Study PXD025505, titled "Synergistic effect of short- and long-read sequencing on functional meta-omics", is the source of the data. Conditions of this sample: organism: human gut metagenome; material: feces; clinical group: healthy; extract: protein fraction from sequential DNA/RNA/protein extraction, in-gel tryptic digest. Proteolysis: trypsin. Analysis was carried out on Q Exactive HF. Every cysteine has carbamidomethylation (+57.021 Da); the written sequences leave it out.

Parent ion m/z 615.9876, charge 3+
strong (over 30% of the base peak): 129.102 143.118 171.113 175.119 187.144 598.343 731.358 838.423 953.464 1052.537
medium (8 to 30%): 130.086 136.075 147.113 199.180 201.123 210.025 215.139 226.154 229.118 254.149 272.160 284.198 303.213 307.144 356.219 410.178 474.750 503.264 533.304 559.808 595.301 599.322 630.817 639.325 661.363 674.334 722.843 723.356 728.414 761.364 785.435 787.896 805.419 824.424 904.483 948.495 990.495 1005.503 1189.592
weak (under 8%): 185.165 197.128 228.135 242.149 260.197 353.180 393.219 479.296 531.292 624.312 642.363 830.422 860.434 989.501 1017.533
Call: GITINSAHVEYQTEKR, probability 99%
PTMs: none; Molecular formula: C79H128N24O27; Mass error: +1.6 ppm; Matched intensity: 57%; Bond coverage: 13 of 15; Observed mass: 1844.941 Da
Peak assignments:
imm(Y)	136.075
a2	143.118
b2	171.113
y1	175.119
IT-CO internal	187.144
IT-H2O internal	197.128
VE-CO internal	201.123
IT internal	215.139
IN internal	228.135
VE internal	229.118
b3-H2O	254.149
b3	272.160
y2	303.213
NSAH internal	410.178
y4	533.304
y9(2+)	595.301
y10(2+)	630.817
y5	661.363
y11(2+)	674.334
y12-NH3(2+)	722.843
y12(2+)	731.358
y13(2+)	787.896
y6	824.424
y14(2+)	838.423
y7	953.464
b10-NH3	1005.503
y8	1052.537
y9	1189.592